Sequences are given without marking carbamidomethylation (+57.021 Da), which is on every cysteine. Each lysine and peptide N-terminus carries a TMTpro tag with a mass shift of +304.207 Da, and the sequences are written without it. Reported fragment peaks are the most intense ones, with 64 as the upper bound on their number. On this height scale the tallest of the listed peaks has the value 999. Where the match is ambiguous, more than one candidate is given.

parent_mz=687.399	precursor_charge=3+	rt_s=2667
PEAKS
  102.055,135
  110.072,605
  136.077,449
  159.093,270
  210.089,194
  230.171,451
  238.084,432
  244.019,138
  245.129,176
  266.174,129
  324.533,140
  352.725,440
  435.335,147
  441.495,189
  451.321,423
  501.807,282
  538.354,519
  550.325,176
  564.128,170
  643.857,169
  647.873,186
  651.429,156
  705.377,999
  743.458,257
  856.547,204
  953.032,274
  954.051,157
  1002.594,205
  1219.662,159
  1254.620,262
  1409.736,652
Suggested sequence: RLWLEYEDISK - 90%
Modified residues: only the fixed ones
Chemical formula: C83[13C]14H152N18[15N]4O26
Theoretical neutral mass: 2059.1599 Da
Bonds covered: 4 of 10
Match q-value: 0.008
Protein match: Astrotactin-1 (Astn1, Q61137)
Species: Mus musculus
Neutral mass: 2059.175 Da
Fragment matches: 102.055 is E immonium; 136.077 is Y immonium; 159.093 is W immonium; 451.321 is y1; 501.807 is b5^2+; 538.354 is y2; 651.429 is y3; 705.377 is b8^2+; 743.458 is b3-17; 856.547 is b4-17; 1002.594 is b5; 1409.736 is b8

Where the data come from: This one is from Mus musculus. The sample: material: medial prefrontal cortex. The proteins underwent trypsin digestion. Instrument: Orbitrap Fusion Lumos.